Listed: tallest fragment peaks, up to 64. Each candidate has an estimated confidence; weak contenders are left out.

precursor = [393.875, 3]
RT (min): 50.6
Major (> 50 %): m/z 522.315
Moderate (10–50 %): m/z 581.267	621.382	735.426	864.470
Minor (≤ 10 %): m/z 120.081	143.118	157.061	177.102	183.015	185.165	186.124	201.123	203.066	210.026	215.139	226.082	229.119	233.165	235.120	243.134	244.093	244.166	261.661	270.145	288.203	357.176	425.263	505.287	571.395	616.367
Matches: {"SDLENVPHLR": 0.99}
Mods: none
Calculated monoisotopic mass: 1178.6044 Da
Explained intensity: 75%
Cleavages seen: 7 of 9
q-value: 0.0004
Species: Homo sapiens
Specificity: one end was not made by the enzyme
Explained peaks: 288.203 -> y2; 425.263 -> y3; 522.315 -> y4; 261.661 -> y4^2+; 621.382 -> y5; 735.426 -> y6; 864.470 -> y7; 203.066 -> b2; 505.287 -> y4-17; 201.123 -> int(DL-28); 215.139 -> int(LE-28); 226.082 -> int(EN-18); 229.119 -> int(DL); 235.120 -> int(PH); 243.134 -> int(LE); 244.093 -> int(EN); 357.176 -> int(LEN)

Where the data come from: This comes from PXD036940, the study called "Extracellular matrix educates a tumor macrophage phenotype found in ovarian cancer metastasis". Taxon: Homo sapiens. The sample: clinical group: ovarian cancer metastasis; extract: ECM enrichment, urea solubilization, trypsin digest. Protein cleavage by trypsin. Instrument | Q Exactive.